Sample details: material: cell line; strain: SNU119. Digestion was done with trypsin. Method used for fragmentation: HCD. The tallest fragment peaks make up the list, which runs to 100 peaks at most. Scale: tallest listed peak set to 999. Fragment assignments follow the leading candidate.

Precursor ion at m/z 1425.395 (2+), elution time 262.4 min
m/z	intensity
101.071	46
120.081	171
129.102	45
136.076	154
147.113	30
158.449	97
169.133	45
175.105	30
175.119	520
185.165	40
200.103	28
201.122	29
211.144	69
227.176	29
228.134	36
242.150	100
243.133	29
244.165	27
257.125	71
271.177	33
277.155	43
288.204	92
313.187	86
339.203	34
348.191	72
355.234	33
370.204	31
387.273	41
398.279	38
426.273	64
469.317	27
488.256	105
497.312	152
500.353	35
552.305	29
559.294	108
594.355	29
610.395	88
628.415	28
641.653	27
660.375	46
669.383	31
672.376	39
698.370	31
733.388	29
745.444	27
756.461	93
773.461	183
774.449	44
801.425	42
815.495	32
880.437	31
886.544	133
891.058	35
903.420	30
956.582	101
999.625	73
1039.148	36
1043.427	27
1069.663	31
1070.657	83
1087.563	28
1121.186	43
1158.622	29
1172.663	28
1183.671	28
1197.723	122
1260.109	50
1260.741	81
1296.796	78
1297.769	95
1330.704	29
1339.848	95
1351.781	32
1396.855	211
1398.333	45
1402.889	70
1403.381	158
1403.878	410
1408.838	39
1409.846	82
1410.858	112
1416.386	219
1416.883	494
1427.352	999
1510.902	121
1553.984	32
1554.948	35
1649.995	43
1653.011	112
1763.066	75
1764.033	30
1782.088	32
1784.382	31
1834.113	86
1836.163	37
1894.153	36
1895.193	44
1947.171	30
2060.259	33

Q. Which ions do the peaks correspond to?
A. 175.119 y(1) +R; 288.204 y(2) +L; 387.273 y(3) +V; 500.353 y(4) +L; 628.415 y(5) +Q; 756.461 y(6) +Q; 956.582 y(8) +SL; 1069.663 y(9) +L; 1197.723 y(10) +Q; 1296.796 y(11) +V; 1510.902 y(13) +TL; 1039.148 y(18)^2; 313.187 b(4); 426.273 b(5) +L; 497.312 b(6) +A; 610.395 b(7) +L; 773.461 b(8) +Y; 886.544 b(9) +L; 999.625 b(10) +I; 1070.657 b(11) +A; 1339.848 b(13) +LR; 1553.984 b(15) +TL; 891.058 b(17)^2 +VQ; 1894.153 b(18) +L; 271.177 y(2)-NH3; 1649.995 y(14)-NH3; 1834.113 y(16)-NH3; 2060.259 y(18)-NH3; 1763.066 b(17)-H2O; 398.279 a(5); 469.317 a(6); 1416.386 precursor-H2O^2; 1416.883 precursor-NH3^2; 201.122 int(LS); 227.176 int(LI); 228.134 int(VQ); 242.150 int(QL); 257.125 int(QQ); 277.155 int(LY); 348.191 int(ALY); 355.234 int(ALGL); 101.071 imm. Q; 136.076 imm. Y

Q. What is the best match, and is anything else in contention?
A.
#1 AALGLALYLIALRTLVQLSLQQLVLR, 99%

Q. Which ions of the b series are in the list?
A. b4, b5, b6, b7, b8, b9, b10, b11, b13, b15, b17 and b18.

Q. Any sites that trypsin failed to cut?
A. Count: 1. Location: after R13.

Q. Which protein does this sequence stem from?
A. Endoplasmic reticulum metallopeptidase 1 (ERMP1, Q7Z2K6), residues 73 to 98.

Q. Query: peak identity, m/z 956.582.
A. m/z 956.582 represents y(8), namely the last 8 residues (SLQQLVLR), charge 1+.